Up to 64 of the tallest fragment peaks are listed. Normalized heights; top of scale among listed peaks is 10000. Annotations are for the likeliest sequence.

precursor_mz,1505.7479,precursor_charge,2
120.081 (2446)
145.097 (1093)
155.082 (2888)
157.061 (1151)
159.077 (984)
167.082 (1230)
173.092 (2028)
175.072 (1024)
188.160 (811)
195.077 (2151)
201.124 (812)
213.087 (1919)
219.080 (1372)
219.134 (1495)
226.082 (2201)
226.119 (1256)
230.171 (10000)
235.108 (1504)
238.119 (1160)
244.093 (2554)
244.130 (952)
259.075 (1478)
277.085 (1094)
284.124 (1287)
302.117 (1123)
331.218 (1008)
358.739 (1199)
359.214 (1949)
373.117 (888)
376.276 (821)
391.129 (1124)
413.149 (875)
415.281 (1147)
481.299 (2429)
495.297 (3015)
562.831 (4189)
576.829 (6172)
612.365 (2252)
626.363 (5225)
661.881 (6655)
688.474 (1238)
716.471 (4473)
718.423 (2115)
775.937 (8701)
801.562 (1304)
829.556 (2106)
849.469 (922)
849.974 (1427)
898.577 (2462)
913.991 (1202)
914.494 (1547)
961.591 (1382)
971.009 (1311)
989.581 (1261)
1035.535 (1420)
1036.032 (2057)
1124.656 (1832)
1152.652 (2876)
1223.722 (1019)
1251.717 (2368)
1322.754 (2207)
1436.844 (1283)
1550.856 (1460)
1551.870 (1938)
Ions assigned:
219.13  y2
359.21  b1
716.47  b2
829.56  b3
989.58  b4
1152.65  b5
1251.72  b6
1322.75  b7
1550.86  b9
913.99  b11^2
971.01  b12^2
1035.54  b13^2
201.12  y2-18
331.22  a1
688.47  a2
801.56  a3
961.59  a4
1124.66  a5
1223.72  a6
226.12  int ATA-18
244.13  int ATA
373.12  int NEM[Oxidation]-18
391.13  int NEM[Oxidation]
120.08  immonium F
230.17  cleaved tag
914.49  b11^2 13C
1036.03  b13^2 13C
1551.87  b9 13C
Hits:
- [TMT6plex]-EK[TMT6plex]LC[Carbamidomethyl]YVALDFENEM[Oxidation]ATAASSSSL | 0.99
Precursor error: +3.2 ppm; Explained intensity: 41%; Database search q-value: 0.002; Measured neutral mass: 3009.481 Da; Termini: one end was not made by the enzyme

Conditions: Origin (species): Mus musculus. Recorded for this sample: strain: C57BL/6 background; material: tibialis anterior muscle; health: mixed: healthy and Duchenne muscular dystrophy models; multiplexed genotypes: wild type, mdx, mdx52 (3 mice each); fraction: IEF fraction 18. Digest: trypsin. Instrument: Q Exactive; fragmentation: HCD.